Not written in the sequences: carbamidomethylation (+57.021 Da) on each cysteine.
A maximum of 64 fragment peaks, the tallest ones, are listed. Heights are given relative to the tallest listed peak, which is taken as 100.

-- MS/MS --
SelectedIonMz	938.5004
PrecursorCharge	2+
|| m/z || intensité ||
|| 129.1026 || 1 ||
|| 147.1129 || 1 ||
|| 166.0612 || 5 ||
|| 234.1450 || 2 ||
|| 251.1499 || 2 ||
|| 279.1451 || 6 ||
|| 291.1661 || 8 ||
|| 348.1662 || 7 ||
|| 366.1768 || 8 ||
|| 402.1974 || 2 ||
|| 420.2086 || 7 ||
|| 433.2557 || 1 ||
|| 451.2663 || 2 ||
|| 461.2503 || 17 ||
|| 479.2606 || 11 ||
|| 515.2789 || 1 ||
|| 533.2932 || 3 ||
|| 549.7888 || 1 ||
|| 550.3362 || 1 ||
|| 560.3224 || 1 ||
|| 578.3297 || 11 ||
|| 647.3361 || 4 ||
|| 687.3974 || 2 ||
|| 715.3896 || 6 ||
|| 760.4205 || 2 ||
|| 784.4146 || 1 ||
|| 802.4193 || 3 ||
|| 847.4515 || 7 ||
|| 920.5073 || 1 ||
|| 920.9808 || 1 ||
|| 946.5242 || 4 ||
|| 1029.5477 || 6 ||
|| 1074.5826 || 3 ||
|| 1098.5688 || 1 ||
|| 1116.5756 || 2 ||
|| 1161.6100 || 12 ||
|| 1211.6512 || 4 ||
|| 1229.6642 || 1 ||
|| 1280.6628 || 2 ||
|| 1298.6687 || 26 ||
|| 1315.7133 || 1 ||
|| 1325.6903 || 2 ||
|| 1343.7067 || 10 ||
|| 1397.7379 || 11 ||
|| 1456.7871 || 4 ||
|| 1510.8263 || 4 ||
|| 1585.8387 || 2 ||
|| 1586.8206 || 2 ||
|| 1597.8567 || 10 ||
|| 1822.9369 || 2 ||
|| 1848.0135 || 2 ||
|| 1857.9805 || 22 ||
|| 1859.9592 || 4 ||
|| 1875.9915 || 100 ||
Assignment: (+27.99)-HISLVHSQVSLNIEGSK (very likely)
Elemental formula: C81H134N24O27
Calculated mass: 1874.9850 Da
Mass error: +0.7 ppm
Explained intensity: 90%
Bond coverage: 16 of 16
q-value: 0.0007
Annotated peaks:
129.1026,y1-H2O
147.1129,y1
166.0612,b1
234.1450,y2
251.1499,a2
279.1451,b2
291.1661,y3
348.1662,b3-H2O
366.1768,b3
402.1974,y4-H2O
420.2086,y4
451.2663,a4
461.2503,b4-H2O
479.2606,b4
515.2789,b9^2
533.2932,y5
549.7888,b10-H2O^2
550.3362,a5
560.3224,b5-H2O
578.3297,b5
647.3361,y6
687.3974,a6
715.3896,b6
760.4205,y7
784.4146,b7-H2O
802.4193,b7
847.4515,y8
946.5242,y9
1029.5477,b9
1074.5826,y10
1098.5688,b10-H2O
1116.5756,b10
1161.6100,y11
1211.6512,b11-H2O
1229.6642,b11
1280.6628,y12-H2O
1298.6687,y12
1315.7133,a12
1325.6903,b12-H2O
1343.7067,b12
1397.7379,y13
1456.7871,b13
1510.8263,y14
1585.8387,b14
1597.8567,y15
1875.9915,prec

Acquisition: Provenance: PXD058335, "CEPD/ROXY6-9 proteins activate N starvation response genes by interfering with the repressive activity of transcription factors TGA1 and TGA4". Organism(s): Arabidopsis thaliana. Experimental condition: strain: Col-0; material: root; treatment: biotin 150 µM, 1 h; extract: streptavidin pull-down of biotinylated proteins. Protease for the digest: trypsin. Mass spectrometer used: Q Exactive HF. Processing: isotope clusters collapsed and converted to charge 1; other peaks left as measured.